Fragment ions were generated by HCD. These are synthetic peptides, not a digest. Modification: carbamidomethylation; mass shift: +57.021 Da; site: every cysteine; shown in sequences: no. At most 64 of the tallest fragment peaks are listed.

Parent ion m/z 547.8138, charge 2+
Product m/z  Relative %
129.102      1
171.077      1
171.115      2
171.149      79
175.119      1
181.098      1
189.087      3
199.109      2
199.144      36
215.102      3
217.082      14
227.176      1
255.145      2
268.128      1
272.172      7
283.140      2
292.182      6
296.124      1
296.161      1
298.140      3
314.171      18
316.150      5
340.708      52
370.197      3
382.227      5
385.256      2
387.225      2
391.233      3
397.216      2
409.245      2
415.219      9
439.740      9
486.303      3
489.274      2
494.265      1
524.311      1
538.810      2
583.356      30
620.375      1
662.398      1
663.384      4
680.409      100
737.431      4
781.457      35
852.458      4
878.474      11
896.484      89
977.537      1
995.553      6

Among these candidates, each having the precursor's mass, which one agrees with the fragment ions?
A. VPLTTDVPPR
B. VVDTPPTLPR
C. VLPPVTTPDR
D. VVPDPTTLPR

B, which is VVDTPPTLPR. Number of matched b and y ions: 3 for A, 15 for B, 2 for C and 7 for D.

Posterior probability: 0.99
Fragment annotation: 171.149 (a2), 175.119 (y1), 181.098 (internal TP-H2O), 189.087 (internal DT-CO), 199.109 (internal TP), 199.144 (b2), 215.102 (internal VD), 217.082 (internal DT), 255.145 (y2-NH3), 272.172 (y2), 292.182 (y5^2), 296.161 (b3-H2O), 298.140 (internal VDT-H2O), 314.171 (b3), 316.150 (internal VDT), 340.708 (y6^2), 382.227 (y7-H2O^2), 385.256 (y3), 387.225 (a4), 391.233 (y7^2), 409.245 (internal PPTL), 415.219 (b4), 439.740 (y8-H2O^2), 486.303 (y4), 489.274 (y9-H2O^2), 494.265 (b5-H2O), 538.810 (prec-H2O^2), 583.356 (y5), 662.398 (y6-H2O), 663.384 (y6-NH3), 680.409 (y6), 781.457 (y7), 878.474 (y8-H2O), 896.484 (y8), 977.537 (y9-H2O), 995.553 (y9)